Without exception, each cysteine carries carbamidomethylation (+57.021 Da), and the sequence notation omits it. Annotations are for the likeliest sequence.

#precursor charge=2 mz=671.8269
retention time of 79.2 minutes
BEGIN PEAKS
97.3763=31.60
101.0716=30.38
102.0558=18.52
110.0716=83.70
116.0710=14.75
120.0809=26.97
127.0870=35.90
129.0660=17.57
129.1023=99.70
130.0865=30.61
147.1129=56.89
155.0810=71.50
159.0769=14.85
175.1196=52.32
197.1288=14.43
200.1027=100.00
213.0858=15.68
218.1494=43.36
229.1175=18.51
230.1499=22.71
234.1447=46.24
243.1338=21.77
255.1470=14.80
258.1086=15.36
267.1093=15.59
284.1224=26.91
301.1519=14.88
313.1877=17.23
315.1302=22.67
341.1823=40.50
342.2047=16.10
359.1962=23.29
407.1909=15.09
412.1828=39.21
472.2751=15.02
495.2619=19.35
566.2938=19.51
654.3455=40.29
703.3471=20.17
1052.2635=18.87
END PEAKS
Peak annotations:
101.0716,Q immonium
102.0558,E immonium
110.0716,H immonium
120.0809,F immonium
127.0870,a2
129.1023,y1-H2O
130.0865,y1-NH3
147.1129,y1
155.0810,b2
234.1447,y2
284.1224,b3
315.1302,GEQ internal
412.1828,b4
495.2619,y4
566.2938,y5
703.3471,y6
Potential peptides:
* PGEQVEHAFNSK: 0.99
Modified residues: none; Calculated mass: 1341.6313 Da; Error: +5.9 ppm; Intensity explained: 51%; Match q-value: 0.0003; Protein: Protein Flattop homolog (CFAP126, A8IVJ1); Residues: 6-17; Taxon: Chlamydomonas reinhardtii; Measured neutral mass: 1341.639 Da; Peptide ends: one end was not made by the enzyme; Residues the ladder does not order: P1-G2, V5-E6, F9-N10

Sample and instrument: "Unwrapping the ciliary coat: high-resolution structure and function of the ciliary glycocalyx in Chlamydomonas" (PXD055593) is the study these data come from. The material is from Chlamydomonas reinhardtii. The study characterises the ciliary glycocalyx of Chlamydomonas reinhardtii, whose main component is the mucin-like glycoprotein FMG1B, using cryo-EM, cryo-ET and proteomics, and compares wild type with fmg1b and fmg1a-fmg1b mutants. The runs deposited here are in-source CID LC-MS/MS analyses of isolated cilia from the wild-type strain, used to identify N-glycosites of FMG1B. Enzymatic digestion was performed using trypsin. The mass spectrometer used was Q Exactive HF, with HCD as the fragmentation method.